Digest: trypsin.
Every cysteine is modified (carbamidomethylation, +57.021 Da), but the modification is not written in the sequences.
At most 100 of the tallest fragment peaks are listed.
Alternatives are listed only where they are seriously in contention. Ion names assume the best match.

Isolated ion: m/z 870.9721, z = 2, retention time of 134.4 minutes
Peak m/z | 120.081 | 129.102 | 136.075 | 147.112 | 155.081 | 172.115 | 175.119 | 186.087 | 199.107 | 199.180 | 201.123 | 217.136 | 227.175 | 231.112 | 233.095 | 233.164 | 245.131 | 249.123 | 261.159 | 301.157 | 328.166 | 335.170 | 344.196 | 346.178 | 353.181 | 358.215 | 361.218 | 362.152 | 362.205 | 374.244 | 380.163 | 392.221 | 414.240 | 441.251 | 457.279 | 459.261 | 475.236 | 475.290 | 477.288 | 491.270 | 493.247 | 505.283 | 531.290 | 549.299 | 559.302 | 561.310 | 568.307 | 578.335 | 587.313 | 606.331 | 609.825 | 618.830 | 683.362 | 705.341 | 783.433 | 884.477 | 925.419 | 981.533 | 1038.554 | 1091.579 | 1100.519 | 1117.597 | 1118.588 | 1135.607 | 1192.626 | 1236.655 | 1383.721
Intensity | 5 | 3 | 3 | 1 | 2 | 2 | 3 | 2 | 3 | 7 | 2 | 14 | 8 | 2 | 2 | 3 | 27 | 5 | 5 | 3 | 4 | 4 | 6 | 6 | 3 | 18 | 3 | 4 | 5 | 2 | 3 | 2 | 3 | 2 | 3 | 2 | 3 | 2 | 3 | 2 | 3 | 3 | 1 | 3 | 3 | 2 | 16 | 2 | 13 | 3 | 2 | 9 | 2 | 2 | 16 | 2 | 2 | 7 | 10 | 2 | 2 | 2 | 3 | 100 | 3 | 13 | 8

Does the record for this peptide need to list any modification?
Nope.

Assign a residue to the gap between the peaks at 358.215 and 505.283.
The gap equals 147.068 and corresponds to phenylalanine (F), which has a residue mass of 147.068.

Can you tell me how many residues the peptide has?
Number of residues: 16.

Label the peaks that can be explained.
  175.119 y1 +R
  361.218 y3 +SV
  587.313 y5 +PE
  783.433 y7 +PV
  884.477 y8 +T
  981.533 y9 +P
  491.270 y9^2
  1038.554 y10 +G
  1135.607 y11 +P
  568.307 y11^2
  1236.655 y12 +T
  618.830 y12^2
  1383.721 y13 +F
  245.131 b2 +ML
  358.215 b3 +L
  505.283 b4 +F
  606.331 b5 +T
  344.196 y3-NH3
  1117.597 y11-H2O
  1118.588 y11-NH3
  559.302 y11-H2O^2
  609.825 y12-H2O^2
  683.362 y13-H2O^2
  217.136 a2
  477.288 a4
  578.335 a5
  155.081 internal-PG
  199.107 internal-TP
  199.180 internal-LL-CO
  227.175 internal-LL
  231.112 internal-FT-H2O
  233.164 internal-LF-CO
  249.123 internal-FT
  261.159 internal-LF
  353.181 internal-TPGP
  362.205 internal-LFT
  374.244 internal-LLF
  459.261 internal-LFTP
  475.290 internal-LLFT
  549.299 internal-PGPTPV
  120.081 immonium F

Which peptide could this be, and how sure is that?
MLLFTPGPTPVPESVR
Confidence: 99%
Close rivals: none

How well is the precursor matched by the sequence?
The m/z calculates to 870.9713, so the error is +0.9 ppm.

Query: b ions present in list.
b2, b3, b4 and b5.

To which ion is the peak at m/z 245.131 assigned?
The m/z 245.131 peak is b2, meaning the first 2 residues (ML), charge 1+.

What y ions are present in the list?
y1, y3, y5, y7, y8, y9, y10, y11, y12 and y13.